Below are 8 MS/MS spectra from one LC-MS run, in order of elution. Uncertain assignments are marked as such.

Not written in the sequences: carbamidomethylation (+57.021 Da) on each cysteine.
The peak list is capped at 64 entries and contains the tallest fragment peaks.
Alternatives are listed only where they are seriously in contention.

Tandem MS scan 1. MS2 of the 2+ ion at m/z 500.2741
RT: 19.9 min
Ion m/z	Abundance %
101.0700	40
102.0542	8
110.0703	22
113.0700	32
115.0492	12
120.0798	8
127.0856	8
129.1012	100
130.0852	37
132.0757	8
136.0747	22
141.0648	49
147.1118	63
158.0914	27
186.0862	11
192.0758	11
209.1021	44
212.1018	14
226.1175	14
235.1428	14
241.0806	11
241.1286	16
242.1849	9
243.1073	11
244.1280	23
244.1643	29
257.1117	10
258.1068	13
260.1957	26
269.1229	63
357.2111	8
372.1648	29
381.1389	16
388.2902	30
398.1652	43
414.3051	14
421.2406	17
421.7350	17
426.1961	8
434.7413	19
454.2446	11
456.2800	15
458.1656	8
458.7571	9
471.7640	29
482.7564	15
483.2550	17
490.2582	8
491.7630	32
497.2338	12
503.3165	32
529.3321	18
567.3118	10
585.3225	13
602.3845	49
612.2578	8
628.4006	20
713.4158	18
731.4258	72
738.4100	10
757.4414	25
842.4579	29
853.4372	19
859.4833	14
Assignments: 129.1012 = y1-H2O, 731.4258 = y6, 269.1229 = b3, 147.1118 = y1, 602.3845 = y5, 141.0648 = b2, 398.1652 = b4, 101.0700 = Imm-Q, 130.0852 = y1-NH3, 113.0700 = a2, 491.7630 = prec-NH3^2, 503.3165 = y4, 388.2902 = y3, 842.4579 = y7-NH3, 158.0914 = internal GQ-CO, 260.1957 = y2, 244.1280 = internal DK, 853.4372 = b8, 713.4158 = y6-H2O, 421.7350 = y7-NH3^2, 421.2406 = y7-H2O^2, 241.1286 = a3, 381.1389 = b4-NH3, 456.2800 = internal VDKL, 859.4833 = y7, 258.1068 = internal QE, 497.2338 = b5, 186.0862 = internal GQ, 242.1849 = y2-H2O, 458.7571 = y8^2, 102.0542 = Imm-E, 357.2111 = y6-H2O^2, 612.2578 = b6
Candidate: (+26)-GGQEVDKLK [fairly high, 90%]
Backbone bonds with an ion: 8 of 8 | Protein match: Small ribosomal subunit protein uS3 (rpsC, A5FMZ4) | Precursor neutral mass: 998.534 Da

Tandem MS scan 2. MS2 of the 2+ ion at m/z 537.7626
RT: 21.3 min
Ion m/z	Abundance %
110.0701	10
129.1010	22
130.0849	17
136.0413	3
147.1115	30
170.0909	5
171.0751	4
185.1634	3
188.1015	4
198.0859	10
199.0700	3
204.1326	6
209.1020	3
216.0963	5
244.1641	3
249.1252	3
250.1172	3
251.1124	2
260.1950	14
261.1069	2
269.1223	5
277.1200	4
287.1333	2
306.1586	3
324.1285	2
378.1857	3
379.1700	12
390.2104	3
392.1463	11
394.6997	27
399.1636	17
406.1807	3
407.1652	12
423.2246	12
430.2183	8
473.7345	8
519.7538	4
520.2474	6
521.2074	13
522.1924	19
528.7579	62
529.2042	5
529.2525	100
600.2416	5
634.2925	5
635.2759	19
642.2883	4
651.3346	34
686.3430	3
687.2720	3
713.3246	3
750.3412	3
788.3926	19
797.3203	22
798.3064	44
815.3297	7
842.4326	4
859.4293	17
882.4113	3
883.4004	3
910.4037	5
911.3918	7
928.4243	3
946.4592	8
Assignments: 529.2525 = prec-NH3^2, 528.7579 = prec-H2O^2, 798.3064 = b7-NH3, 651.3346 = y5, 147.1115 = y1, 394.6997 = y6^2, 797.3203 = b7-H2O, 129.1010 = y1-H2O, 788.3926 = y6, 635.2759 = b6-NH3, 522.1924 = b5-NH3, 399.1636 = b7-H2O^2, 130.0849 = y1-NH3, 859.4293 = y7, 260.1950 = y2, 521.2074 = b5-H2O, 423.2246 = y3, 407.1652 = b4-NH3, 392.1463 = internal DLM(diox), 110.0701 = Imm-H, 198.0859 = b2-H2O, 430.2183 = y7^2, 473.7345 = y8^2, 946.4592 = y8, 911.3918 = b8-NH3, 815.3297 = b7, 634.2925 = b6-H2O, 216.0963 = b2, 910.4037 = b8-H2O, 269.1223 = b3-H2O, 529.2042 = internal HDLM(diox), 188.1015 = a2, 277.1200 = internal LM(diox), 199.0700 = b2-NH3, 406.1807 = b4-H2O, 209.1020 = internal AH, 249.1252 = internal LM(diox)-CO, 261.1069 = b5-H2O^2, 287.1333 = b3, 324.1285 = internal AHD
Candidate: QSAHDLM(diox)IK [fairly high, 90%]
Molecular formula: C44H75N13O16S | Backbone bonds with an ion: 7 of 8 | Protein match: Uncharacterized protein (Fjoh_0504, A5FMM2) | Precursor neutral mass: 1073.511 Da

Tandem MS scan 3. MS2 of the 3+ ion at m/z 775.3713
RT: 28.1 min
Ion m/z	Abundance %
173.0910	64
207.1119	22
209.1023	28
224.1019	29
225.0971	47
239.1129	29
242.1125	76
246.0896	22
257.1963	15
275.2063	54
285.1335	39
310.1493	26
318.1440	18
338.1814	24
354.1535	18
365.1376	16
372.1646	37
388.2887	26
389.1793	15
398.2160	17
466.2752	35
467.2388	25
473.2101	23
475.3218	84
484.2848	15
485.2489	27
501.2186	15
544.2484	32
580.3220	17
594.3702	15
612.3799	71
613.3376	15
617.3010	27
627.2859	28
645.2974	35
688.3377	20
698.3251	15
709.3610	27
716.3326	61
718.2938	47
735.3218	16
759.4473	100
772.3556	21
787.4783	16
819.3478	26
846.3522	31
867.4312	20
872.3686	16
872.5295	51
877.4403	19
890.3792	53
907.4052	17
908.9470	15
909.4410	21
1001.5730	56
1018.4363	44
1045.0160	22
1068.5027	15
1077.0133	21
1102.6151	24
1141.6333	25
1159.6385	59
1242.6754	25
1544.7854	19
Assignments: nothing assigned
Candidate: unassigned
Precursor neutral mass: 2323.092 Da

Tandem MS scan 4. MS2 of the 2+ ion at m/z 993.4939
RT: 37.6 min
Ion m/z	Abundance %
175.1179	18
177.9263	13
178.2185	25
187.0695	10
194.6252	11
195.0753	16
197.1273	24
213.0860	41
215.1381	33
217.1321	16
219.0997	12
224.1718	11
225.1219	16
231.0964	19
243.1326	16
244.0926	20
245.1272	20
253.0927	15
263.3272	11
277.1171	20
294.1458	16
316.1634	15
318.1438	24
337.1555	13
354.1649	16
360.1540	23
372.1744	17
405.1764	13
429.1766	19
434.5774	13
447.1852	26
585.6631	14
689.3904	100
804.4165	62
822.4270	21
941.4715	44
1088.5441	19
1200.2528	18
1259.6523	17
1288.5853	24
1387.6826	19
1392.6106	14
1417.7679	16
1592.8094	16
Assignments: 689.3904 = y7, 804.4165 = y8, 941.4715 = y9, 215.1381 = a2, 1088.5441 = y10, 1387.6826 = y13, 175.1179 = y1, 372.1744 = b3, 354.1649 = b3-H2O, 243.1326 = b2, 225.1219 = b2-H2O
Candidate: EIELNEGLFHN(deam)GTGSVIR [fairly high, 90%]
Molecular formula: C86H136N24O30 | Backbone bonds with an ion: 8 of 17 | Protein match: Methyltransferase type 11 (Fjoh_4631, A5FAZ6) | Precursor neutral mass: 1984.973 Da

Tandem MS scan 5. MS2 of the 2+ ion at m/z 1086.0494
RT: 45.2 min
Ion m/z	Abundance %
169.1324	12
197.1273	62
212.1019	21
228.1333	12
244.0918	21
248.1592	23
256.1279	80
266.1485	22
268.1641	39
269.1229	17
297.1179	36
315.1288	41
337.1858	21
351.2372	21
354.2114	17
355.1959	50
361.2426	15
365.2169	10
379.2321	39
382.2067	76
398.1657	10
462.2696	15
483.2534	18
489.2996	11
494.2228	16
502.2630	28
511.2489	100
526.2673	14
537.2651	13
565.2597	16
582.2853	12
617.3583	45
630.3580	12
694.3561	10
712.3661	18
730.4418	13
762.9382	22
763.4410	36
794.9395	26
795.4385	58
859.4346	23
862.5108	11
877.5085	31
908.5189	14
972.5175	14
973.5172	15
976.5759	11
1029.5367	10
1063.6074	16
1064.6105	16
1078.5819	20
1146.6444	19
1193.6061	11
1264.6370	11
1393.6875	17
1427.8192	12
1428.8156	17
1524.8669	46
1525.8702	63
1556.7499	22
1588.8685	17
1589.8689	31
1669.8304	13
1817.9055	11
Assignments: 256.1279 = b2, 355.1959 = b3, 502.2630 = b4, 1556.7499 = y13, 337.1858 = b3-H2O, 1078.5819 = y9, 1393.6875 = y12, 1669.8304 = y14, 228.1333 = a2, 1264.6370 = y11, 862.5108 = y7, 1193.6061 = y10, 365.2169 = y3
Candidate: (+26)-TQVFLYEADTDRLVEAFK [medium, 75%]
Precursor neutral mass: 2170.084 Da

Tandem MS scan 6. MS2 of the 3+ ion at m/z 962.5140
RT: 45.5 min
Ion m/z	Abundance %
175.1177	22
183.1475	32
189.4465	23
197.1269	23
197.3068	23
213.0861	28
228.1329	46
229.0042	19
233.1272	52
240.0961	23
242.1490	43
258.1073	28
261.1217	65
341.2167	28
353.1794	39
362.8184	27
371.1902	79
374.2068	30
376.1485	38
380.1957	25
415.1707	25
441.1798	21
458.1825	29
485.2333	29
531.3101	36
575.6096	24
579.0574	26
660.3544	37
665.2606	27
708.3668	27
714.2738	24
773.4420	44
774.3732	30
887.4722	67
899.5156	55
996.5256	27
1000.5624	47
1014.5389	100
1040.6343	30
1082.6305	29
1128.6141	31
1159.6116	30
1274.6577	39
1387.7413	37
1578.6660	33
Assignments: 1014.5389 = b9, 371.1902 = internal IQE, 887.4722 = y7, 899.5156 = b8, 1000.5624 = y8, 773.4420 = y6, 353.1794 = internal IQE-H2O, 1274.6577 = b11, 376.1485 = internal DPY, 1387.7413 = b12, 660.3544 = y5, 531.3101 = y4, 1128.6141 = y9, 374.2068 = internal PYI, 485.2333 = internal NLEQ, 341.2167 = internal LNL, 996.5256 = b9-H2O
Candidate: KIKDDSLVDPYIQELQLNLEQIE(me)K [very low, 35%]
Precursor neutral mass: 2884.520 Da

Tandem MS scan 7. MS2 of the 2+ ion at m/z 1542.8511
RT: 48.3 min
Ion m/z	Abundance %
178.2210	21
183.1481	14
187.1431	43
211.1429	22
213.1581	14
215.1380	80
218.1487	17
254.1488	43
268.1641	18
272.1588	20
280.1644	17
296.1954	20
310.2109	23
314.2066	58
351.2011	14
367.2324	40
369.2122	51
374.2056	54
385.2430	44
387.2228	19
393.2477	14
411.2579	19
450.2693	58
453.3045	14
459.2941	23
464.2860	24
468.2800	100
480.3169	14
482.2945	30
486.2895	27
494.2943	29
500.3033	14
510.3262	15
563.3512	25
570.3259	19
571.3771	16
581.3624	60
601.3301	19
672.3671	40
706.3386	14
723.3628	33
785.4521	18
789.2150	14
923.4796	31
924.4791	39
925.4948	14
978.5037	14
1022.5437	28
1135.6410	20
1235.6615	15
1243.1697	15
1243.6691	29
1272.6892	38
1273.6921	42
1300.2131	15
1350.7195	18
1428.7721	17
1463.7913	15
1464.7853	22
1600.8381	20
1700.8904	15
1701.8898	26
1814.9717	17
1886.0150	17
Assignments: 468.2800 = b5-H2O, 215.1380 = b2, 581.3624 = b6-H2O, 314.2066 = b3, 374.2056 = internal PLY, 385.2430 = b4, 254.1488 = internal VAT-H2O, 187.1431 = a2, 1273.6921 = y11 13C, 367.2324 = b4-H2O, 672.3671 = internal PLYLNA, 1272.6892 = y11, 723.3628 = y6, 923.4796 = y8, 494.2943 = y4, 1243.6691 = y23^2, 1022.5437 = y9, 486.2895 = b5, 1701.8898 = y16, 211.1429 = internal LP, 1600.8381 = y15, 272.1588 = internal VAT, 1135.6410 = y10, 296.1954 = b3-H2O, 601.3301 = internal PLYLN, 1350.7195 = y25^2, 1814.9717 = y17, 218.1487 = y2, 1886.0150 = y18, 1428.7721 = y13, 1300.2131 = y24^2, 213.1581 = internal LV, 706.3386 = y6-NH3, 183.1481 = internal LP-CO
Candidate: TLVATLPLYLNALTGN(deam)GVHLVTVNDYLAK [low, 60%] / TLVATLPLYLNALTGNGVHLVTVNDYLAK as its M+1 isotope [very low, 30%]
Either deamidation, or the instrument picked a heavier isotope.
Protein match: Protein translocase subunit SecA (secA, A5F9W6) | Precursor neutral mass: 3083.688 Da

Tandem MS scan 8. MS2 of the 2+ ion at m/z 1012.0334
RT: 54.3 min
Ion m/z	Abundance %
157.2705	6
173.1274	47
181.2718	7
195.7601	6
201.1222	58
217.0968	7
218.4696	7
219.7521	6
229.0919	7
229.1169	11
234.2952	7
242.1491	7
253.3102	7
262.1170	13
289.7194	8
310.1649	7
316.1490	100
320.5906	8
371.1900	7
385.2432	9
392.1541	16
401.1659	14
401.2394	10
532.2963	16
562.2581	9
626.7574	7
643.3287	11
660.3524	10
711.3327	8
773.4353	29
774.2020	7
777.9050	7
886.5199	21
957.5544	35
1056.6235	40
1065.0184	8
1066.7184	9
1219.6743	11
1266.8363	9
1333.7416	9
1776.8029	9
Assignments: 316.1490 = b3, 201.1222 = b2, 173.1274 = a2, 1056.6235 = y9, 957.5544 = y8, 773.4353 = y6, 886.5199 = y7, 532.2963 = y4, 392.1541 = internal NNY, 401.1659 = internal QEE(me), 262.1170 = internal FN, 229.1169 = internal ID, 643.3287 = y5-NH3, 660.3524 = y5, 385.2432 = y3-H2O, 371.1900 = internal LQE, 242.1491 = internal LQ, 229.0919 = internal NN
Candidate: SIDIFNNYVALLQEE(me)LK [medium, 75%] / SIDIFNNYVALLQE(me)ELK [very low, 10%]
The site of the modification is ambiguous.
Protein match: Peptidyl-prolyl cis-trans isomerase (Fjoh_3911, A5FCZ3) | Precursor neutral mass: 2022.052 Da

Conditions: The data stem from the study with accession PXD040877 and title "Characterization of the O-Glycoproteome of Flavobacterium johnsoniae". The sample originates from Flavobacterium johnsoniae UW101. Conditions of this sample: strain: UW101; material: soluble fraction; extract: SDS-PAGE gel bands, trypsin digest. Cleaved with trypsin. Analysis was carried out on Orbitrap Fusion Lumos.